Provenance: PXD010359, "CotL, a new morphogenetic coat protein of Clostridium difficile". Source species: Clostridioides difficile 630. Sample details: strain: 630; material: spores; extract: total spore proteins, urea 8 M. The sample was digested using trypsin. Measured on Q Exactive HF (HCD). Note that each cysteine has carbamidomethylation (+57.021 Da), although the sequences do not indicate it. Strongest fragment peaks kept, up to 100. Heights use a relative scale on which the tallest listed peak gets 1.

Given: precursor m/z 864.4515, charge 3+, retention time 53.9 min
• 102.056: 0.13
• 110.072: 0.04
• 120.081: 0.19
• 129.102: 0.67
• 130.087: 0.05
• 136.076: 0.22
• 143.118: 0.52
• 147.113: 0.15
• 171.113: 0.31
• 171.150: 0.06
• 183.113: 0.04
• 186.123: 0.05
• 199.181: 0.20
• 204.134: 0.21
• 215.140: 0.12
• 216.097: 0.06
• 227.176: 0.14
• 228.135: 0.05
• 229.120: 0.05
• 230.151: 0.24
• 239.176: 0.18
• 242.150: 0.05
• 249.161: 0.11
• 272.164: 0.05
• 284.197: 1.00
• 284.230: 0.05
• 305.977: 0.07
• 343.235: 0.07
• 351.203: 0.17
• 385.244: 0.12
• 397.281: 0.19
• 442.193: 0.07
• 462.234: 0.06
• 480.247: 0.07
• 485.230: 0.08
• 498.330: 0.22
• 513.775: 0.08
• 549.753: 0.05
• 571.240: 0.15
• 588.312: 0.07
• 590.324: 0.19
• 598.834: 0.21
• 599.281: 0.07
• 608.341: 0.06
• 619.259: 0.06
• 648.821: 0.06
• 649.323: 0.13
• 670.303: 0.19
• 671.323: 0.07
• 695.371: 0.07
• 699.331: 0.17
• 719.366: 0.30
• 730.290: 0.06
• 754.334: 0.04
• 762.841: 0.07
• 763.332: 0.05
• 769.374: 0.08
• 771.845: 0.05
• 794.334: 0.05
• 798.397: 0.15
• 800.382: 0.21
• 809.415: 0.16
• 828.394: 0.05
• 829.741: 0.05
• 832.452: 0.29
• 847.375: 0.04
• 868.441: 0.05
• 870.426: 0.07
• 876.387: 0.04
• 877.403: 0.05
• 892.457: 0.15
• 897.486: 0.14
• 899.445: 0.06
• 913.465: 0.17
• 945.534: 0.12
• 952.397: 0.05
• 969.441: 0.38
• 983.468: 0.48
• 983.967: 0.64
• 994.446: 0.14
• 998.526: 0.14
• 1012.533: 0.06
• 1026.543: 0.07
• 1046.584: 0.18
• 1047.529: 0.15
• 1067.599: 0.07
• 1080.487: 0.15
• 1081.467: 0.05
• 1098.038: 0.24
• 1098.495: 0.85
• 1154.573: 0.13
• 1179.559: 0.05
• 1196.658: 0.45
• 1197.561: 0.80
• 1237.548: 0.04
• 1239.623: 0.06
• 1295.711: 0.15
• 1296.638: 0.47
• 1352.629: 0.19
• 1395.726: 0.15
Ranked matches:
* GIIITKPESQEVVVECNSKEFGK: 99%
Modified residues: only the fixed ones | Molecular formula: C113H187N29O38S | Calculated mass: 2590.3313 Da | Error: +0.5 ppm | Bond coverage: 19 of 22 | Neutral mass: 2590.333 Da | Residues the ladder does not order: G1-I2, P7-E8, S9-Q10
Peak identities:
147.113: y1 +K
204.134: y2 +G
351.203: y3 +F
480.247: y4 +E
608.341: y5 +K
695.371: y6 +S
809.415: y7 +N
969.441: y8 +C
485.230: y8^2
1098.495: y9 +E
549.753: y9^2
1197.561: y10 +V
599.281: y10^2
1296.638: y11 +V
648.821: y11^2
870.426: y15^2
983.468: y17^2 +PE
1047.529: y18^2 +K
1098.038: y19^2 +T
1154.573: y20^2 +I
171.113: b2 +GI
284.197: b3 +I
397.281: b4 +I
498.330: b5 +T
1067.599: b10
1196.658: b11 +E
598.834: b11^2
1295.711: b12 +V
129.102: y1-18
130.087: y1-17
186.123: y2-18
462.234: y4-18
590.324: y5-18
1080.487: y9-18
1081.467: y9-17
1179.559: y10-18
143.118: a2
199.181: internal-II-28
215.140: internal-IT
216.097: internal-SQ
227.176: internal-II
229.120: internal-EV
230.151: internal-TK
343.235: internal-ITK
442.193: internal-PESQ
571.240: internal-PESQE
670.303: internal-PESQEV
102.056: E immonium
120.081: F immonium
983.967: y17^2 iso1